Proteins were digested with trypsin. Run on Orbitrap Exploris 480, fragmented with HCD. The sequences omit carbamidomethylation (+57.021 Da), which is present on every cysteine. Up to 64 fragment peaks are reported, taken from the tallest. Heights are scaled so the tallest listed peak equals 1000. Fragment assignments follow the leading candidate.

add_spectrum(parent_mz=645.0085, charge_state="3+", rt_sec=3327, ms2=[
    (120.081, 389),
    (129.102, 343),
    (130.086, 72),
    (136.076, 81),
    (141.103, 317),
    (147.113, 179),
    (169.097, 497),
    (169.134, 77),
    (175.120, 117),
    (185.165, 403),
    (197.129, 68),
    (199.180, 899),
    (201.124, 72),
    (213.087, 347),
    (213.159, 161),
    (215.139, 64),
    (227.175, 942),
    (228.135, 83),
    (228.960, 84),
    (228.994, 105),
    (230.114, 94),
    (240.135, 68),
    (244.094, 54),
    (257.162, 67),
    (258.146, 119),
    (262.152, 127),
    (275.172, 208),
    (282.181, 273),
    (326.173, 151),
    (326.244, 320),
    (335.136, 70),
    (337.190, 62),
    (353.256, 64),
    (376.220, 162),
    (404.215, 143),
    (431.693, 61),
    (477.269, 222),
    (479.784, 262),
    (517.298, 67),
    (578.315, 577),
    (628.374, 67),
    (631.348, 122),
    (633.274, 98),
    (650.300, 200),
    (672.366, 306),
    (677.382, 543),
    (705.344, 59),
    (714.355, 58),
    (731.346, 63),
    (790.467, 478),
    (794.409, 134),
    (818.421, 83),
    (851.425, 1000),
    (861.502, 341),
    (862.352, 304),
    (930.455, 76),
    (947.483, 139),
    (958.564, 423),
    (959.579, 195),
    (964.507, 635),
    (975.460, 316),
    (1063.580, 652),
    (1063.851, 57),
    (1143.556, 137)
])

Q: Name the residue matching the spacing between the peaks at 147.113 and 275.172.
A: The two peaks differ by 128.059; this matches glutamine (Q), residue mass 128.059.

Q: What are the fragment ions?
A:
120.081	F immonium
129.102	y1-H2O
130.086	y1-NH3
147.113	y1
257.162	y2-H2O
258.146	y2-NH3
275.172	y2
282.181	int. LPA
326.173	int. PDL
376.220	y3
431.693	b7^2
477.269	y4
479.784	y9^2
578.315	y5
633.274	b5-NH3
650.300	b5
677.382	y6
790.467	y7
861.502	y8
958.564	y9
975.460	b8
1143.556	b10

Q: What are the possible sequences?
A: MKENFPDLPALVTTTQK
Estimated confidence: confident
Not ruled out: none found